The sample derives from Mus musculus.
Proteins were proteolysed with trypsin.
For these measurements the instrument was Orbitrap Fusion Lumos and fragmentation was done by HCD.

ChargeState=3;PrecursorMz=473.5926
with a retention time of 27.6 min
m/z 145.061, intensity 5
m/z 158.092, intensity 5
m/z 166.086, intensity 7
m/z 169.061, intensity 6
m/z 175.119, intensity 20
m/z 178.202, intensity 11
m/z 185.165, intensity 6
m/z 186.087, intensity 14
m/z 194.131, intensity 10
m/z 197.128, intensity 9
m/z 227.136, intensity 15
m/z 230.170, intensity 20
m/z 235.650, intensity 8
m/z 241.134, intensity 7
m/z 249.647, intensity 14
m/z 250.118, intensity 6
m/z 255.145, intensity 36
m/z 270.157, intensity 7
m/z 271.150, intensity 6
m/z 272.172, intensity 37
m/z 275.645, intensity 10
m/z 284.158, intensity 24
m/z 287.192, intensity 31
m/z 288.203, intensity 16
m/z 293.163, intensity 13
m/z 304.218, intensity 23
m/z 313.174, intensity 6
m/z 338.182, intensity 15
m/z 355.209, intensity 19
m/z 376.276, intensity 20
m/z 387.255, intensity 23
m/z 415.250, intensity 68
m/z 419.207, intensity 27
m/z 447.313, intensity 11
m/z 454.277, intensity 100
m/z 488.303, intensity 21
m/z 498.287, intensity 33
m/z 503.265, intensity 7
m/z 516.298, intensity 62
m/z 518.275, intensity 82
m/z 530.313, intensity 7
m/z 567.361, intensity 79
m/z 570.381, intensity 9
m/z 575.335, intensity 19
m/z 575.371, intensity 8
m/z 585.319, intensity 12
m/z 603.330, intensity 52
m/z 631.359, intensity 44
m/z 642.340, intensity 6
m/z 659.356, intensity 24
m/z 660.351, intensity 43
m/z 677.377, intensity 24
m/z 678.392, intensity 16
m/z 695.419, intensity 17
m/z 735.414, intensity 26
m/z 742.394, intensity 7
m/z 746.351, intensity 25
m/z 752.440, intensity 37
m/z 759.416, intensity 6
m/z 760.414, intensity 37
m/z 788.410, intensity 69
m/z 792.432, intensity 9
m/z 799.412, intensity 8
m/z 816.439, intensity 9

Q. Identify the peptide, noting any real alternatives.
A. (tmt)-GQTSGQIVM(ox)PR
How sure: firm

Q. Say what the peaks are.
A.
* 145.06 = internal-SG
* 158.09 = y1-NH3
* 175.12 = y1
* 186.09 = internal-GQ
* 230.17 = intact tag
* 255.15 = y2-NH3
* 272.17 = y2
* 287.19 = b1
* 355.21 = y3-CH4SO
* 387.26 = a2
* 415.25 = b2
* 419.21 = y3
* 454.28 = y4-CH4SO
* 488.30 = a3
* 498.29 = b3-H2O
* 516.30 = b3
* 518.28 = y4
* 567.36 = y5-CH4SO
* 575.34 = a4
* 585.32 = b4-H2O
* 603.33 = b4
* 631.36 = y5
* 642.34 = b5-H2O
* 660.35 = b5
* 695.42 = y6-CH4SO
* 742.39 = y6-NH3
* 752.44 = y7-CH4SO
* 759.42 = y6
* 760.41 = a6
* 788.41 = b6
* 799.41 = y7-NH3
* 816.44 = y7

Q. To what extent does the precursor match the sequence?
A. Error in ppm: +0.7 (calculated m/z 473.5923).

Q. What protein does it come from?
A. Inosine triphosphate pyrophosphatase (Itpa, Q9D892), residues 134 to 144.

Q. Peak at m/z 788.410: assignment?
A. m/z 788.410 is identified as b6, representing the first 6 residues (GQTSGQ), charge 1+.